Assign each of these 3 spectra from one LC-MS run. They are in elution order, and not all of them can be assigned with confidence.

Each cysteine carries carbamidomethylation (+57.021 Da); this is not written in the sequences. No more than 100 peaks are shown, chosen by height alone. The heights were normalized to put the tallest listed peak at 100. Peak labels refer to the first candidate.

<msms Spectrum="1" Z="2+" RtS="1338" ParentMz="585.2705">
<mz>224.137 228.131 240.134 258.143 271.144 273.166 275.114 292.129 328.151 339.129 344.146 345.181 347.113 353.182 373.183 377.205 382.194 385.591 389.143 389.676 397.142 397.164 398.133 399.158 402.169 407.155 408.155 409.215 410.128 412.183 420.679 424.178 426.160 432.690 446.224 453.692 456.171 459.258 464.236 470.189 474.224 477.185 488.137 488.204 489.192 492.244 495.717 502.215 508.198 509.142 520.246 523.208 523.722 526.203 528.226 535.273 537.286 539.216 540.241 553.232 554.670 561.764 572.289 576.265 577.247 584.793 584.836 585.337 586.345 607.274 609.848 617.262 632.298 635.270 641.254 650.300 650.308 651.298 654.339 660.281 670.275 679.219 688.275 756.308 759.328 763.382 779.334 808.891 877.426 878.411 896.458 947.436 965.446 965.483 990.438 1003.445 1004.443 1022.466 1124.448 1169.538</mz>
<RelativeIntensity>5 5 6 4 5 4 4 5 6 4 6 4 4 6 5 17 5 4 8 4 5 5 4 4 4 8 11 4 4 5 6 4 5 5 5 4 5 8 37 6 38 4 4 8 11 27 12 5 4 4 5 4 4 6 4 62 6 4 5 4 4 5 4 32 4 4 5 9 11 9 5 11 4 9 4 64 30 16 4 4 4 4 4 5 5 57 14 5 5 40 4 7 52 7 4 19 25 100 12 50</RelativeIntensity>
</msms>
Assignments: [(377.21, "y3 +TQ(+0.98)K"), (464.24, "y4 +S"), (535.27, "y5 +A"), (650.30, "y6 +D"), (763.38, "y7 +L"), (382.19, "y7^2+"), (878.41, "y8 +D"), (965.45, "y9 +S"), (1022.47, "y10 +G"), (292.13, "b3 +FGS"), (407.16, "b4 +D"), (520.25, "b5 +L"), (635.27, "b6 +D"), (258.14, "y2-H2O"), (446.22, "y4-H2O"), (632.30, "y6-H2O"), (947.44, "y9-H2O"), (474.22, "y9-H2O^2+"), (1004.44, "y10-H2O"), (389.14, "b4-H2O"), (617.26, "b6-H2O"), (492.24, "a5"), (607.27, "a6"), (576.27, "parent-H2O^2+"), (1169.54, "parent"), (344.15, "int DLD"), (651.30, "y6 13C")]
What it could be:
1. FGSDLDASTQ(+0.98)K | very high
Calculated mass: 1168.5248 Da
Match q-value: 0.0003

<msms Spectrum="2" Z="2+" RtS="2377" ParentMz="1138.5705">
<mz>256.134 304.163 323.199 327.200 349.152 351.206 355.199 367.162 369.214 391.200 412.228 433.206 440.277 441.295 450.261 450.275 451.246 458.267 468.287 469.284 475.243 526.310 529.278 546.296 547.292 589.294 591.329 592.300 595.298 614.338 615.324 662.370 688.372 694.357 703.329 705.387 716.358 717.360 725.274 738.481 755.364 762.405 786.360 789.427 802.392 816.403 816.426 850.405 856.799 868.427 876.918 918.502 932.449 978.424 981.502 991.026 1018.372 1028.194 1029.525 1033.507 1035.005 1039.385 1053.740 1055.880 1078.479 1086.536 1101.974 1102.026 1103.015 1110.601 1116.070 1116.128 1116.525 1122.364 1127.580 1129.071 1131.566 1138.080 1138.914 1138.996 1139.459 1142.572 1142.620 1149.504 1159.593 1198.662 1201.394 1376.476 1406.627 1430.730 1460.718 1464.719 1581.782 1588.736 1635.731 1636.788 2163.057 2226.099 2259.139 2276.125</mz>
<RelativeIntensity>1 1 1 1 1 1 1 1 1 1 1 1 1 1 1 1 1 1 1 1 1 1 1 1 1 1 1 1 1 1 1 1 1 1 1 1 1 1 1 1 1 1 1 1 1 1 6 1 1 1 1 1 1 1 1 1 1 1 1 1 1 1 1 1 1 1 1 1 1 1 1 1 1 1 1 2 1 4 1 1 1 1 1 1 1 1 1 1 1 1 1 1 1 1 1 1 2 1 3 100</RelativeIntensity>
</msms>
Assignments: [(304.16, "y2 +ER"), (717.36, "y6"), (1078.48, "y9 +TEM"), (1149.50, "y10 +A"), (1460.72, "y13 +PTL"), (1588.74, "y14 +Q"), (1033.51, "y19^2+"), (2163.06, "y20 +P"), (369.21, "b4"), (468.29, "b5 +V"), (688.37, "b7 +GY"), (816.43, "b8 +Q"), (1198.66, "b12"), (786.36, "y14-NH3^2+"), (351.21, "b4-H2O"), (450.28, "b5-H2O"), (1110.60, "b11-NH3"), (2276.13, "parent")]
What it could be:
1. IPSAVGYQPTLATEMGN(+0.98)LQER | very low
2. IPSAVGYQPTLATEMGNLQ(+0.98)ER | very low
3. IPSAVGYQPTLATEMGNLQER via the M+1 peak | very low

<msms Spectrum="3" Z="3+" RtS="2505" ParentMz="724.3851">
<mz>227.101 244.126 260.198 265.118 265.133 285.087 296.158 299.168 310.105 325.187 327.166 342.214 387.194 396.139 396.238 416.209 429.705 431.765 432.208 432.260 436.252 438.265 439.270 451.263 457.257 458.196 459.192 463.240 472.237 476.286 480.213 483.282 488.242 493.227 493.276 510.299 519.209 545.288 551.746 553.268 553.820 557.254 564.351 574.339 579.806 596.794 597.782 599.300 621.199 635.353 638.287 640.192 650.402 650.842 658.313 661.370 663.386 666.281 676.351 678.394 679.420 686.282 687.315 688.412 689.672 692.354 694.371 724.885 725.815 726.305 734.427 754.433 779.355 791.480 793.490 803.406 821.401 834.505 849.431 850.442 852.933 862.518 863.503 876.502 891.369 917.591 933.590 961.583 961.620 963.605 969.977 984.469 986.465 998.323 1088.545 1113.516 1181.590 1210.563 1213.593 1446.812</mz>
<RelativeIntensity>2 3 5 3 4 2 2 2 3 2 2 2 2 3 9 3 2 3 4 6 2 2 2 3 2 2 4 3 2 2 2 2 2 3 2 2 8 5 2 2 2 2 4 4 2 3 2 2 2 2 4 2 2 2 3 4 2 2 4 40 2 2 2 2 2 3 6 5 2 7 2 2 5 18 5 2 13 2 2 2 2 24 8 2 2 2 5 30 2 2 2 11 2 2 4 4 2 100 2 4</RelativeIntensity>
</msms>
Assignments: [(432.21, "y4"), (545.29, "y5 +L"), (692.35, "y6 +F"), (821.40, "y7 +E"), (984.47, "y8 +Y"), (1113.52, "y9 +E"), (557.25, "y9^2+"), (1210.56, "y10 +P"), (451.26, "b5"), (564.35, "b6 +L"), (678.39, "b7 +N"), (791.48, "b8 +L"), (396.24, "b8^2+"), (862.52, "b9 +A"), (431.77, "b9^2+"), (961.58, "b10 +V"), (327.17, "y3-H2O"), (803.41, "y7-H2O"), (661.37, "b7-NH3"), (650.40, "a7"), (933.59, "a10"), (227.10, "int PE"), (325.19, "int PLN"), (493.28, "int PAPLN"), (519.21, "int PEYE"), (553.27, "int YEFL"), (666.28, "int PEYEF")]
What it could be:
1. KGPAPLNLAVPEYEFLSDT(-18.01)K | low
2. KGPAPLNLAVPEYEFLSD(-18.01)TK | very low
3. KGPAPLNLAVPEYEFLS(-18.01)DTK | very low
Positional isomers that this scan does not fully resolve.

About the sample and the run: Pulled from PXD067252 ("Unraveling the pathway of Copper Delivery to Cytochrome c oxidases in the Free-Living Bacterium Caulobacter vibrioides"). Sample organism: Caulobacter vibrioides NA1000. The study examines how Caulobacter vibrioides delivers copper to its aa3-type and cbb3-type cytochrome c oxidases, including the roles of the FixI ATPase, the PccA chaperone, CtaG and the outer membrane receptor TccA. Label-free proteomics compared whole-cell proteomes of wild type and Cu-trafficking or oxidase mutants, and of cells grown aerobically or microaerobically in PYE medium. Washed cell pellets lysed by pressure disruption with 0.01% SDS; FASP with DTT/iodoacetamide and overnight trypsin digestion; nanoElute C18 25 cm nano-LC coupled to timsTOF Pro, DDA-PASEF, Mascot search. Sample conditions: strain: NA1000; material: whole cells. The protease here was trypsin. Data acquired on timsTOF Pro.